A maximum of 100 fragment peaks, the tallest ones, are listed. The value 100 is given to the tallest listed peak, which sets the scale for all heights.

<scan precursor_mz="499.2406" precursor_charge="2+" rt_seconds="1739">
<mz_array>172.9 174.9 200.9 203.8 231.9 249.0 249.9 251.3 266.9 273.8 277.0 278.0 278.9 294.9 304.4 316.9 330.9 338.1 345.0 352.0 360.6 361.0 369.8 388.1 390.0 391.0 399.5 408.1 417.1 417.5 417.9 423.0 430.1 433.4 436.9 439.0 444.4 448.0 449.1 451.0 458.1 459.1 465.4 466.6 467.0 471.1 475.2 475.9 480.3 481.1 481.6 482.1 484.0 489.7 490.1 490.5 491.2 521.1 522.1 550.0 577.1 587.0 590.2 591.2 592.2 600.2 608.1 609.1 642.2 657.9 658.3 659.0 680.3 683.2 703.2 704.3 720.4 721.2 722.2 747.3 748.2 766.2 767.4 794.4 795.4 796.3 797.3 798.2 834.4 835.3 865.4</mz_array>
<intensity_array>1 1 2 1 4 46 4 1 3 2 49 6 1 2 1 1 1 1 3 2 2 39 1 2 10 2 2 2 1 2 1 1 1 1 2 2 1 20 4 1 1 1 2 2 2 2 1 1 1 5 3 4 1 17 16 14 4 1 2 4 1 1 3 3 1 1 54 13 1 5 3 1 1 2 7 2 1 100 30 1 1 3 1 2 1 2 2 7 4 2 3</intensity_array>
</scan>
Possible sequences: {"YLIC[+57.0215]SEGR": 0.99}
Mods: carbamidomethylation on C4; Monoisotopic mass: 996.4699 Da; Error: -3.2 ppm; Cleavages seen: 6 of 7; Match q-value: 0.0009; Observed mass: 996.467 Da; Order not shown by the fragments: G7-R8
Ions assigned: [(231.9, "y2"), (249.0, "a2"), (277.0, "b2"), (361.0, "y3"), (390.0, "b3"), (391.0, "b3 iso1"), (448.0, "y4"), (449.1, "y4 iso1"), (490.1, "prec-H2O++"), (522.1, "a4"), (550.0, "b4"), (590.2, "y5-H2O"), (608.1, "y5"), (609.1, "y5 iso1"), (703.2, "y6-H2O"), (704.3, "y6-H2O iso1"), (721.2, "y6"), (722.2, "y6 iso1"), (766.2, "b6"), (767.4, "b6 iso1"), (834.4, "y7"), (835.3, "y7 iso1")]

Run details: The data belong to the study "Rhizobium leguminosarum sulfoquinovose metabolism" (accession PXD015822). The sample originates from Rhizobium cf. leguminosarum. Experimental condition: material: whole cell lysate; treatment: sulfoquinovose. The digest was prepared with trypsin. For these measurements the instrument was LTQ Orbitrap Elite and fragmentation was done by CID. Low-resolution MS/MS; allow 0.5 m/z on fragment masses.